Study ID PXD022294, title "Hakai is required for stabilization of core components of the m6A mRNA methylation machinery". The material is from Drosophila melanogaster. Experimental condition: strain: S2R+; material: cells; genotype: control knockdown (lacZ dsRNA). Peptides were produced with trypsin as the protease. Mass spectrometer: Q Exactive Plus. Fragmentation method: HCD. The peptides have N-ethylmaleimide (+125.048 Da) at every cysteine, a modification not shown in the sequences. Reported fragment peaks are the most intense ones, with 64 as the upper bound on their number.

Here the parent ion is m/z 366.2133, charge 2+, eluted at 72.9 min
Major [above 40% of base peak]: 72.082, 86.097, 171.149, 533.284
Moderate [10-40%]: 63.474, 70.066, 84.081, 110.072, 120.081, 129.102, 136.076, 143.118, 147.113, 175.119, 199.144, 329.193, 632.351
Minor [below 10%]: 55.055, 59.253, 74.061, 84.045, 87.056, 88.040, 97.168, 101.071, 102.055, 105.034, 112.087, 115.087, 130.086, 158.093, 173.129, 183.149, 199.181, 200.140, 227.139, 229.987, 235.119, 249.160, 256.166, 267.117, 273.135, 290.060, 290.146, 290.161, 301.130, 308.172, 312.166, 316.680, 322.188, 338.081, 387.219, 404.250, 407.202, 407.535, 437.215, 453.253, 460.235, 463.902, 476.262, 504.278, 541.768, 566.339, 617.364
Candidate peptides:
#1 VVGFPGR	98%
Modified residues: none; Precursor mass error: -0.8 ppm; Cleavages seen: 5 of 6; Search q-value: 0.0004; Source protein: Exostosin-3 (botv, Q9XZ08); Protein positions: 819-825; Neutral mass: 730.412 Da; Order not shown by the fragments: P5-G6
Marked peaks:
175.119,y1 +R
329.193,y3 +PG
476.262,y4 +F
533.284,y5 +G
632.351,y6 +V
316.680,y6^2+
199.144,b2 +VV
256.166,b3 +G
158.093,y1-NH3
312.166,y3-NH3
171.149,a2
70.066,Imm-P
72.082,Imm-V
112.087,Imm-R-NH3
120.081,Imm-F